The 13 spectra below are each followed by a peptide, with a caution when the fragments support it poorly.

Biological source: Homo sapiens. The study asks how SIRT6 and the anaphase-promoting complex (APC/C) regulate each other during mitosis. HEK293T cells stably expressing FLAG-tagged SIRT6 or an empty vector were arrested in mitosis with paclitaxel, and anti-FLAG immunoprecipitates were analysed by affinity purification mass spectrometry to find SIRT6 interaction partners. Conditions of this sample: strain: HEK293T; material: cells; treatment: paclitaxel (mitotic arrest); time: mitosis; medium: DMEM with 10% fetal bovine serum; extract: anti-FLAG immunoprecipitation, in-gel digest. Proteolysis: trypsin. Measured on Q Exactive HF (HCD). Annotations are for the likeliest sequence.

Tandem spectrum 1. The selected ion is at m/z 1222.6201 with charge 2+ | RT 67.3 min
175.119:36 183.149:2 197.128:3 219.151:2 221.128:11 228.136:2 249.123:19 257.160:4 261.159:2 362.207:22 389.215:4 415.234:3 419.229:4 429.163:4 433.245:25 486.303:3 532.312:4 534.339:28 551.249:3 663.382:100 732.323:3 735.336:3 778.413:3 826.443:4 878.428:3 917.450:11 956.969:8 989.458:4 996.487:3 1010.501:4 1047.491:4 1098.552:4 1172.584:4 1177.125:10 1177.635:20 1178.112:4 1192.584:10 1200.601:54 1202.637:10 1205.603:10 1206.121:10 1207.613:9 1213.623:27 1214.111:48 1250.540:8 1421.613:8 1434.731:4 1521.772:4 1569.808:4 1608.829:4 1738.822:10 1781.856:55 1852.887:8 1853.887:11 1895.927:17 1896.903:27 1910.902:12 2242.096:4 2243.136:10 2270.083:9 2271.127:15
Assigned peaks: none made
Best match: none found

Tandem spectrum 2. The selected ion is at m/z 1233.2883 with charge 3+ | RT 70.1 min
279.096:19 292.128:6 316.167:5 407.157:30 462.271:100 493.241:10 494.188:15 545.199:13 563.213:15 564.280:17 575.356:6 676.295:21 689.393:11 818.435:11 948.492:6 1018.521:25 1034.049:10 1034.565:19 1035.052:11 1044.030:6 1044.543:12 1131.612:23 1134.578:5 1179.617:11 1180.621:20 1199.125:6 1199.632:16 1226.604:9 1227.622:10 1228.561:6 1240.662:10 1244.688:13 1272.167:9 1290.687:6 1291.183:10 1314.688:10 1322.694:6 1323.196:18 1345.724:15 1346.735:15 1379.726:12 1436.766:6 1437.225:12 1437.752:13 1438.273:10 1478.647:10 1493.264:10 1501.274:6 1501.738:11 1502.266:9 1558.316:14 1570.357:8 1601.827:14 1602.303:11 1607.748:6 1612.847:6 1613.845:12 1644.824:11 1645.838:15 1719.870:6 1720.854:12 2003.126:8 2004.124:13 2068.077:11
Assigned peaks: [(462.27, "y4+"), (575.36, "y5+ +L"), (689.39, "y6+ +N"), (818.44, "y7+ +E"), (1018.52, "y9+ +AE"), (1131.61, "y10+ +L"), (1244.69, "y11+ +I"), (1345.72, "y12+ +T"), (1034.05, "y18++"), (1272.17, "y22++"), (1322.69, "y23++ +T"), (1436.77, "y25++ +DL"), (1501.27, "y26++ +E"), (1644.82, "y29++ +SSL"), (279.10, "b2+ +DY"), (407.16, "b3+ +Q"), (494.19, "b4+ +S"), (1290.69, "y23-CH4SO++"), (1612.85, "y29-CH4SO++"), (563.21, "b5-H2O+"), (676.30, "b6-H2O+"), (1226.60, "p-NH3+++"), (292.13, "int. YQ"), (316.17, "int. PFA"), (1291.18, "y23-CH4SO++ M+1"), (1323.20, "y23++ M+1"), (1346.74, "y12+ M+1")]
Best match: DYQSSLEDLTFNSKPHINM(ox)LTILAEENLPFAK with an M+3 precursor (prob. 80%); else DYQSSLEDLTFN(deam)SKPHINM(ox)LTILAEENLPFAK with an M+2 precursor (prob. 5%); else DYQSSLEDLTFNSKPHIN(deam)M(ox)LTILAEENLPFAK with an M+2 precursor (prob. 5%)
Deamidation and a 13C precursor both add about 1 Da.

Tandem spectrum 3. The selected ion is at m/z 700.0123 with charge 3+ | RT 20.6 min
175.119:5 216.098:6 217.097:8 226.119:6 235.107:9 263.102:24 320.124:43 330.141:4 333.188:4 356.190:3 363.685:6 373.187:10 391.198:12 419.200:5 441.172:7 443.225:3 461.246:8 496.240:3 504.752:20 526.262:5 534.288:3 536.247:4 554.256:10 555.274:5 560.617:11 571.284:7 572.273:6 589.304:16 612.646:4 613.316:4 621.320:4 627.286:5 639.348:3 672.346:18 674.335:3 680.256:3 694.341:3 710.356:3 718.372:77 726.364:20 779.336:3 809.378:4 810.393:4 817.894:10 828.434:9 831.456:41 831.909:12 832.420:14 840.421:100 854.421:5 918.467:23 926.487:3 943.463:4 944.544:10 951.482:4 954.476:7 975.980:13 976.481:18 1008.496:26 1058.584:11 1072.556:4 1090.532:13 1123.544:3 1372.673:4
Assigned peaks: [(175.12, "y1+ +R"), (333.19, "y3+ +AS"), (461.25, "y4+ +Q"), (589.30, "y5+ +Q"), (726.36, "y6+ +H"), (363.69, "y6++"), (854.42, "y7+ +Q"), (951.48, "y8+ +P"), (1008.50, "y9+ +G"), (504.75, "y9++"), (840.42, "y14++"), (918.47, "y16++ +GV"), (612.65, "y16+++"), (975.98, "y17++ +D"), (263.10, "b2+ +FD"), (320.12, "b3+ +G"), (828.43, "b7+"), (1090.53, "b9+ +FD"), (1372.67, "b12+ +GPQ"), (572.27, "y5-NH3+"), (496.24, "y9-NH3++"), (831.91, "y14-NH3++"), (810.39, "b14-H2O++"), (235.11, "a2+"), (694.34, "p-NH3+++"), (226.12, "int. PQ"), (672.35, "int. PQR(me2)FD"), (976.48, "y17++ M+1")]
Best match: FDGVPQR(me2)FDGPQHQQASR (prob. 85%); else none of these (prob. 15%)

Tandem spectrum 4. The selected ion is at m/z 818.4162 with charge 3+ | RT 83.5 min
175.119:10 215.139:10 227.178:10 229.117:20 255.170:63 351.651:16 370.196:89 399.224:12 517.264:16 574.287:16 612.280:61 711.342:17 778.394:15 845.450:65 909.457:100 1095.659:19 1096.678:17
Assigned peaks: [(612.28, "y5+"), (711.34, "y6+ +V"), (909.46, "y8+ +PT"), (255.17, "b2+ +(fo)-LL"), (370.20, "b3+ +D"), (517.26, "b4+ +F"), (574.29, "b5+ +G"), (845.45, "y8-CH4SO+"), (227.18, "a2+"), (229.12, "int. LD")]
Best match: (fo)-LLDFGSLSNLQVTQPTVGM(ox)NFK (prob. 40%); else none of these (prob. 60%)

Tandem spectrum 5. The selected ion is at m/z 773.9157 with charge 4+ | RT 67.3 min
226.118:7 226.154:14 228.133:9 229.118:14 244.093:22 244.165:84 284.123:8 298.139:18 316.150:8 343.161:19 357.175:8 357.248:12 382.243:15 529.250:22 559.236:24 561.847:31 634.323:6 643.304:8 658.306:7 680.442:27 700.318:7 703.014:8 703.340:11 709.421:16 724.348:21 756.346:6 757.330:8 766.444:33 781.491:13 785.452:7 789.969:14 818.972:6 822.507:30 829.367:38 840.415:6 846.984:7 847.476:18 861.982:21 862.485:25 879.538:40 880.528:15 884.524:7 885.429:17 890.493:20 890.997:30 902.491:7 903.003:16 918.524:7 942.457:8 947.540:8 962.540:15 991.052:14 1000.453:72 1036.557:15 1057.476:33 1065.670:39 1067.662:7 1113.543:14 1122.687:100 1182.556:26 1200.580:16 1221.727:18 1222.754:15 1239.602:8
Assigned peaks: [(244.17, "y2+ +PK"), (357.25, "y3+ +L"), (1122.69, "y10+"), (561.85, "y10++"), (846.98, "y15++"), (890.49, "y16++ +S"), (643.30, "b6+"), (885.43, "b8+ +EL"), (1000.45, "b9+ +D"), (1113.54, "b10+ +L"), (1200.58, "b11+ +S"), (226.15, "y2-H2O+"), (226.12, "b2-H2O+"), (1182.56, "b11-H2O+"), (298.14, "int. DLS-H2O"), (316.15, "int. DLS"), (343.16, "int. DLN"), (357.18, "int. NEL"), (382.24, "int. PVK(cam)"), (891.00, "y16++ M+1")]
Best match: DKLDGNELDLSLSDLNEVPVK(cam)ELAALPK (prob. 25%); else DKLDGNELDLSLSDLNEVPVKE(cam)LAALPK (prob. 10%); else none of these (prob. 65%)
Positional isomers that this scan does not fully resolve.

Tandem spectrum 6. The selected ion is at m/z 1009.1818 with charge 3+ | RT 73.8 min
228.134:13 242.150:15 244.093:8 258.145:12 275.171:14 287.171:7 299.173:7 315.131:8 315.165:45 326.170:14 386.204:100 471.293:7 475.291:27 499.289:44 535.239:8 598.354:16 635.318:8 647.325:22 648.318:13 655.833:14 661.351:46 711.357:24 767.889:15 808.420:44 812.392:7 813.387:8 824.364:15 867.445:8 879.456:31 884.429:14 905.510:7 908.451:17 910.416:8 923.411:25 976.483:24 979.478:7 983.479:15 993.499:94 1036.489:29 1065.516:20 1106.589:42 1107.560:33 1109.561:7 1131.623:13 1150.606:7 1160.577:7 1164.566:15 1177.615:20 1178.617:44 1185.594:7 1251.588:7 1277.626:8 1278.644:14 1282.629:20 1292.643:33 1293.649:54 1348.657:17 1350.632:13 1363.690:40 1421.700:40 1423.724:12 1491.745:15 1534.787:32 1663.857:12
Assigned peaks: [(275.17, "y2+ +QK"), (475.29, "y4+ +SL"), (661.35, "y6+ +GE"), (808.42, "y7+ +F"), (879.46, "y8+ +A"), (993.50, "y9+ +N"), (1106.59, "y10+ +I"), (1177.62, "y11+ +A"), (1292.64, "y12+ +D"), (1363.69, "y13+ +A"), (1491.75, "y14+ +Q"), (315.17, "b3+ +(cam)-SGL"), (386.20, "b4+ +A"), (499.29, "b5+ +I"), (598.35, "b6+ +V"), (1178.62, "b11+"), (1293.65, "b12+ +D"), (647.33, "b12++"), (1421.70, "b13+ +Q"), (711.36, "b13++"), (1534.79, "b14+ +L"), (767.89, "b14++"), (867.45, "b16++ +QA"), (1109.56, "b21++"), (258.15, "y2-NH3+"), (976.48, "y9-NH3+"), (287.17, "a3+"), (471.29, "a5+"), (228.13, "int. IN"), (242.15, "int. QL"), (244.09, "int. DQ"), (299.17, "int. AIN"), (315.13, "int. QAD")]
Best match: (cam)-SGLAIVSQHDLDQLQADAINAFGESLQK (prob. 65%); else none of these (prob. 35%)

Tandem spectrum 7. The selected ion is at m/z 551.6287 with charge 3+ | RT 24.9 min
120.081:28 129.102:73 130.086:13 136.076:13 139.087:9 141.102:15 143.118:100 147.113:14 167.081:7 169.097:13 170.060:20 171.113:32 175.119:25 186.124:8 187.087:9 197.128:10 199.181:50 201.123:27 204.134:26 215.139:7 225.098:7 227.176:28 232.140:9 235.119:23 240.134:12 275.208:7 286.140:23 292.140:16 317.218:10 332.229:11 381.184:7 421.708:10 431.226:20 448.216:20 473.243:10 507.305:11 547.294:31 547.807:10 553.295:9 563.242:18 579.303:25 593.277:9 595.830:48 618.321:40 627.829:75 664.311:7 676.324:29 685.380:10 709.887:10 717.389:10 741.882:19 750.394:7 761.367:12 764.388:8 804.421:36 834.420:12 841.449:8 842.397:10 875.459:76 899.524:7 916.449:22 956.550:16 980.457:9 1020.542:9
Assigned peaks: [(147.11, "y1+ +K"), (332.23, "y2+ +K(cam)"), (1020.54, "y8+"), (579.30, "y9++ +H"), (627.83, "y10++ +P"), (741.88, "y12++ +DI"), (171.11, "b2+ +AV"), (286.14, "b3+ +D"), (129.10, "y1-H2O+"), (130.09, "y1-NH3+"), (595.83, "y10-CH4SO++"), (709.89, "y12-CH4SO++"), (143.12, "a2+")]
Best match: AVDIPHM(ox)DIEALK(cam)K (prob. 30%); else AVDIPHM(ox)D(cam)IEALKK (prob. 20%); else AVDIPHM(ox)DIE(cam)ALKK (prob. 15%); else none of these (prob. 35%)
Positional isomers that this scan does not fully resolve.

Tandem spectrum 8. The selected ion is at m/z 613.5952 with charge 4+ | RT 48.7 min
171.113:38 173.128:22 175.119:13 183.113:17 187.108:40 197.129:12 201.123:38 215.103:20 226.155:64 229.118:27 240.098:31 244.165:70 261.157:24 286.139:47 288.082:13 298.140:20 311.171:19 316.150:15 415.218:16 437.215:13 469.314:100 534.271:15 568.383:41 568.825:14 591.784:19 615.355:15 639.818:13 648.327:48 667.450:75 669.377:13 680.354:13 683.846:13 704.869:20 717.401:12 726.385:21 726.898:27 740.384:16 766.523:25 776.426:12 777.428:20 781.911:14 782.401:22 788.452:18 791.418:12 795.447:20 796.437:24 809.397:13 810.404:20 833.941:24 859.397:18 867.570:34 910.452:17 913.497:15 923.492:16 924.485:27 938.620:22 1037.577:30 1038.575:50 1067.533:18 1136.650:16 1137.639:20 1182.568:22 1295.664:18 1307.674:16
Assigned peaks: none made
Best match: no peptide assigned

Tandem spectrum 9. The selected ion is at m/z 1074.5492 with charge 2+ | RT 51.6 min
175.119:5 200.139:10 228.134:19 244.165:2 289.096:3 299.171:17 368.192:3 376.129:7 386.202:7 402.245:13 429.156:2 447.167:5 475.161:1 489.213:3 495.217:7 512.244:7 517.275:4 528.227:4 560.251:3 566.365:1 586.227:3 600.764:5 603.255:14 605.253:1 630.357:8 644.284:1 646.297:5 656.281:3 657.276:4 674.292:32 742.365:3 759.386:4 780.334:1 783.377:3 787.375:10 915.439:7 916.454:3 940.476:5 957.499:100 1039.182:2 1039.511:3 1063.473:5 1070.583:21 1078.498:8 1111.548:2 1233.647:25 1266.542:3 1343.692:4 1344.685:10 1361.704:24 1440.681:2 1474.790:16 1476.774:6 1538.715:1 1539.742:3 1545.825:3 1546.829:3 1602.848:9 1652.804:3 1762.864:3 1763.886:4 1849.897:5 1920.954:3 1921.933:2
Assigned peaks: [(175.12, "y1+ +R"), (402.25, "y3+ +QV"), (517.28, "y4+ +D"), (630.36, "y5+ +L"), (957.50, "y8+ +PTE"), (1070.58, "y9+ +I"), (1233.65, "y10+ +Y"), (1361.70, "y11+ +Q"), (1474.79, "y12+ +I"), (1545.83, "y13+ +A"), (1602.85, "y14+ +G"), (1762.86, "y15+ +C(cam)"), (1849.90, "y16+ +S"), (1920.95, "y17+ +A"), (228.13, "b2+ +(cam)-VA"), (299.17, "b3+ +A"), (386.20, "b4+ +S"), (603.26, "b6+ +C(cam)G"), (674.29, "b7+ +A"), (787.38, "b8+ +I"), (915.44, "b9+ +Q"), (1078.50, "b10+ +Y"), (940.48, "y8-NH3+"), (1343.69, "y11-H2O+"), (1344.69, "y11-NH3+"), (916.45, "y16-H2O++"), (368.19, "b4-H2O+"), (528.23, "b5-H2O+"), (656.28, "b7-H2O+"), (200.14, "a2+"), (646.30, "a7+"), (759.39, "a8+"), (289.10, "int. C(cam)GA"), (376.13, "int. ASC(cam)G"), (1546.83, "y13+ M+1")]
Best match: (cam)-VAASC(cam)GAIQYIPTELDQVR (prob. 70%); else none of these (prob. 30%)

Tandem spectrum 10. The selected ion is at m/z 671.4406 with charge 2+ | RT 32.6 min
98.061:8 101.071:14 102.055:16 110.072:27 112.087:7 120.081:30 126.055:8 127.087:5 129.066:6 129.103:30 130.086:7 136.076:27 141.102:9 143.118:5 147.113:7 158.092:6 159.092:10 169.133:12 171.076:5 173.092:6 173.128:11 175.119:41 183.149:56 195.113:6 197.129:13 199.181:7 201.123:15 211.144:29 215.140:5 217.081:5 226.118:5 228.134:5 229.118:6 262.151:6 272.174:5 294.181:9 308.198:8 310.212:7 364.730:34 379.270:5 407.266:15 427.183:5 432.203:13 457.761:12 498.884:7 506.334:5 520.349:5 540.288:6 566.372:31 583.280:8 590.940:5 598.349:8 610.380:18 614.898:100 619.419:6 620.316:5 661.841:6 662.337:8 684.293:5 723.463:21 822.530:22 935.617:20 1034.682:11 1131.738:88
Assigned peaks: [(175.12, "y1+ +R"), (610.38, "y4+ +H(cam)LK"), (723.46, "y5+ +L"), (822.53, "y6+ +V"), (935.62, "y7+ +L"), (1034.68, "y8+ +V"), (1131.74, "y9+ +P"), (566.37, "y9++"), (614.90, "y10++ +P"), (211.14, "b2+ +LP"), (308.20, "b3+ +P"), (407.27, "b4+ +V"), (520.35, "b5+ +L"), (619.42, "b6+ +V"), (158.09, "y1-NH3+"), (183.15, "a2+"), (379.27, "a4+"), (169.13, "int. PV-CO"), (195.11, "int. PP"), (197.13, "int. PV"), (294.18, "int. PPV"), (310.21, "int. PVL"), (506.33, "int. PPVLV"), (110.07, "immonium H"), (112.09, "immonium R-NH3")]
Best match: LPPVLVLH(cam)LKR (prob. 40%); else LPPVLVLHLK(cam)R (prob. 35%); else none of these (prob. 25%)
Positional isomers that this scan does not fully resolve.

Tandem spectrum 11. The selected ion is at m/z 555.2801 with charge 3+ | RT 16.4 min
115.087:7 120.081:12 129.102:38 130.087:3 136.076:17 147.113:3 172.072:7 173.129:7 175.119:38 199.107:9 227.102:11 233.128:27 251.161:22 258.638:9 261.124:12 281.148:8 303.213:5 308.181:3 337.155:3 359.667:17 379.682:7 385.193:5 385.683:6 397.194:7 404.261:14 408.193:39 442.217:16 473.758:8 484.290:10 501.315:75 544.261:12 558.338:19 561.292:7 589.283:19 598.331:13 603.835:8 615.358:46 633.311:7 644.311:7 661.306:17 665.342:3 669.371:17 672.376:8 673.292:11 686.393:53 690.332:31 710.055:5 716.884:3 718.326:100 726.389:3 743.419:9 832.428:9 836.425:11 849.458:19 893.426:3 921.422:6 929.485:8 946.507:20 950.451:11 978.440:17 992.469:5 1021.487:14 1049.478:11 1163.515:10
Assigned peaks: [(175.12, "y1+ +R"), (303.21, "y2+ +K"), (404.26, "y3+ +T"), (501.32, "y4+ +P"), (251.16, "y4++"), (615.36, "y5+ +N"), (308.18, "y5++"), (686.39, "y6+ +A"), (849.46, "y7+ +Y"), (946.51, "y8+ +P"), (473.76, "y8++"), (172.07, "b2+ +(cam)-GG"), (442.22, "b4+ +NR"), (589.28, "b5+ +F"), (718.33, "b6+ +E"), (359.67, "b6++"), (408.19, "b7++ +P"), (978.44, "b8+ +Y"), (1049.48, "b9+ +A"), (1163.52, "b10+ +N"), (484.29, "y4-NH3+"), (598.33, "y5-NH3+"), (669.37, "y6-NH3+"), (832.43, "y7-NH3+"), (929.49, "y8-NH3+"), (561.29, "a5+"), (690.33, "a6+"), (950.45, "a8+"), (1021.49, "a9+"), (199.11, "int. PT"), (227.10, "int. EP"), (233.13, "int. PY-CO"), (261.12, "int. PY"), (120.08, "immonium F"), (136.08, "immonium Y")]
Best match: (cam)-GGNRFEPYANPTKR (prob. 75%); else none of these (prob. 25%)

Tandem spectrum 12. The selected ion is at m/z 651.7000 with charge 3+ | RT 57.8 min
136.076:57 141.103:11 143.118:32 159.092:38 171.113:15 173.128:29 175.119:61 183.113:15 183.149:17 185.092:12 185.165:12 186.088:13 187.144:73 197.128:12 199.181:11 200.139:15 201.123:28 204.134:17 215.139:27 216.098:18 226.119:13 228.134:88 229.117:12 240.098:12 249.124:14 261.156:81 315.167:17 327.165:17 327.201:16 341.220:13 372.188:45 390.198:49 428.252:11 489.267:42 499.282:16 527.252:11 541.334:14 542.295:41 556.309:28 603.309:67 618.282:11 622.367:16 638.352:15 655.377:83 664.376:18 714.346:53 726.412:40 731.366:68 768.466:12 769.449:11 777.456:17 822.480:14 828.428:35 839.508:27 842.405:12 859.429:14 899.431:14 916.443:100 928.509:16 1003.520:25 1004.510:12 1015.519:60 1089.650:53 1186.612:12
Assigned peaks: [(204.13, "y1+ +K(cam)"), (261.16, "y2+ +G"), (390.20, "y3+ +E"), (489.27, "y4+ +V"), (603.31, "y5+ +N"), (731.37, "y6+ +Q"), (859.43, "y7+ +Q"), (916.44, "y8+ +G"), (1015.52, "y9+ +V"), (228.13, "b2+ +IN"), (341.22, "b3+ +I"), (428.25, "b4+ +S"), (556.31, "b5+ +Q"), (655.38, "b6+ +V"), (768.47, "b7+ +I"), (839.51, "b8+ +A"), (372.19, "y3-H2O+"), (714.35, "y6-NH3+"), (842.41, "y7-NH3+"), (899.43, "y8-NH3+"), (638.35, "b6-NH3+"), (822.48, "b8-NH3+"), (200.14, "a2+"), (143.12, "int. AV-CO"), (171.11, "int. AV"), (173.13, "int. IS-CO"), (183.11, "int. IS-H2O"), (186.09, "int. GQ"), (201.12, "int. IS"), (216.10, "int. SQ"), (229.12, "int. VE"), (315.17, "int. NIS"), (327.20, "int. AVVG")]
Best match: INISQVIAVVGQQNVEGK(cam) (prob. 70%); else none of these (prob. 30%)

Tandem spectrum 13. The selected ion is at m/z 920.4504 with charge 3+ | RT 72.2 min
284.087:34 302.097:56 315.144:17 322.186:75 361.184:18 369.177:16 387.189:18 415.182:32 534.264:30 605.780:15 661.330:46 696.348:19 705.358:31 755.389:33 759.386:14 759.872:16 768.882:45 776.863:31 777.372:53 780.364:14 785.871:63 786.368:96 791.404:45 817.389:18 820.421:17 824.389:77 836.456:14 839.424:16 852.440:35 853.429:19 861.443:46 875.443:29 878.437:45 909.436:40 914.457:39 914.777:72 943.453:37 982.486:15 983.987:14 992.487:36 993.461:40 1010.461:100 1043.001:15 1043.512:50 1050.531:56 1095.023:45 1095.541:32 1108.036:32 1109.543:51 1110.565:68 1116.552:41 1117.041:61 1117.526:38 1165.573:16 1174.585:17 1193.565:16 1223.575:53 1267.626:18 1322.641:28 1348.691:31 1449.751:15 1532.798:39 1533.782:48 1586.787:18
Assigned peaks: [(361.18, "y3+ +GER"), (661.33, "y6+ +SVN"), (824.39, "y7+ +Y"), (1010.46, "y8+ +W"), (1109.54, "y9+ +V"), (1223.58, "y10+ +N"), (1322.64, "y11+ +V"), (1532.80, "y13+ +PI"), (992.49, "y17++"), (1043.00, "y18++ +T"), (1116.55, "y19++ +F"), (302.10, "b3+ +EGD"), (415.18, "b4+ +L"), (875.44, "b8+"), (768.88, "b14++"), (993.46, "y8-NH3+"), (983.99, "y17-NH3++"), (1108.04, "y19-NH3++"), (284.09, "b3-H2O+"), (605.78, "b11-NH3++"), (759.87, "b14-H2O++"), (817.39, "b15-NH3++"), (387.19, "a4+"), (914.46, "p-H2O+++"), (914.78, "p-NH3+++")]
Best match: EGDLLFTVAKDPIVNVWYSVNGER, carrying a calcium ion in place of two protons (+37.947 Da) at an undetermined site (prob. 90%)